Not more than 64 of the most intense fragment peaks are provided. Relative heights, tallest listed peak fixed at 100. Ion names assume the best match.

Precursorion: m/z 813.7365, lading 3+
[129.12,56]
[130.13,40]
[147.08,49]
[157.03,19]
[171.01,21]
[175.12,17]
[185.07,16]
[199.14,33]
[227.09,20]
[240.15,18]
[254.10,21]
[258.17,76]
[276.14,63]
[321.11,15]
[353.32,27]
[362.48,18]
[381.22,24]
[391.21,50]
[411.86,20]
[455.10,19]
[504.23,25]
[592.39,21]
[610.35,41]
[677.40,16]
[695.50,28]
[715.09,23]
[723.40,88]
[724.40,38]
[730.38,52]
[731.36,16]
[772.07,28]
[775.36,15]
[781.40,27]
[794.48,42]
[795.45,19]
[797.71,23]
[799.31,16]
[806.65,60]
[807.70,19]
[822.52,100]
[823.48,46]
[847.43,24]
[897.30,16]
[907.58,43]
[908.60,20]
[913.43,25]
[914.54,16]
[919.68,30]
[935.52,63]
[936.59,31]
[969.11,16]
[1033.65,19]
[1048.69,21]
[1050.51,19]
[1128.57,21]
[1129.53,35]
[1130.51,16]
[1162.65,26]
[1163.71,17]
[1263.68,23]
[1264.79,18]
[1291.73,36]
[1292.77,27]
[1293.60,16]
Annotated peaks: 157.03 = y1-18, 175.12 = y1, 227.09 = y3^2 or y4-98^2, 240.15 = b2-18, 254.10 = y2-18, 258.17 = b2, 362.48 = y7-98^2, 610.35 = y6-98, 715.09 = y13-98^2, 772.07 = y14-98^2, 799.31 = b7, 822.52 = y8-98, 823.48 = y8-98+i, 913.43 = b8, 914.54 = b8+i, 935.52 = y9-98, 936.59 = y9-98+i, 1033.65 = y9, 1048.69 = y10-98, 1050.51 = b9
Candidates, best first:
- KEDIEPSNHENLIVLSAPT[Phospho]PR [toss-up]
- KEDIEPSNHENLIVLS[Phospho]APTPR [toss-up]
Too few site-determining ions to place the modification firmly.

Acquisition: Derived from Mus musculus. These spectra were measured on Orbitrap Fusion Lumos. The fragment scans are low resolution (about ±0.5 m/z).